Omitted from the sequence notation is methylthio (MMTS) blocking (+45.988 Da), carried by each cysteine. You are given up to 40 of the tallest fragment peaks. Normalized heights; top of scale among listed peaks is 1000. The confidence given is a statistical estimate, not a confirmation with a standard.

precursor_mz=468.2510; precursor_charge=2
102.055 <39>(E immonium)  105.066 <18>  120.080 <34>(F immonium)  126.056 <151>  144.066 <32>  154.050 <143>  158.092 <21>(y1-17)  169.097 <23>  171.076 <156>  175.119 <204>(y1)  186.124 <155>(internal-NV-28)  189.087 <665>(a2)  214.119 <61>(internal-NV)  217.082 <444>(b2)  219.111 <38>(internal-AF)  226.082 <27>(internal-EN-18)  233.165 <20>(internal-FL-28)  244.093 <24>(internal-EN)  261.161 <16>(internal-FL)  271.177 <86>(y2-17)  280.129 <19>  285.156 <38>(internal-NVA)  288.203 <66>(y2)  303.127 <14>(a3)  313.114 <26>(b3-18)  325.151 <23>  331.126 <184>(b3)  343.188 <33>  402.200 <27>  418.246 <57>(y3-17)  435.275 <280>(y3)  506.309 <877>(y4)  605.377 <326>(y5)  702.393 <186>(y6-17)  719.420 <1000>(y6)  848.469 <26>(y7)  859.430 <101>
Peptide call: SENVAFLR
Reliability: near certain, 99%
Molecular formula: C41H66N12O13
Monoisotopic mass: 934.4872 Da
Mass error: +0.2 ppm
Explained intensity: 87%
Cleavages seen: 7 of 7
Neutral mass: 934.487 Da
Residues whose order the peaks leave open: none

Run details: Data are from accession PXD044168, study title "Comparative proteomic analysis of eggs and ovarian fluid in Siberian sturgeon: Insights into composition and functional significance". Source species: Acipenser baerii. The protease used was trypsin. Mass spectrometer used: Orbitrap Exploris 480.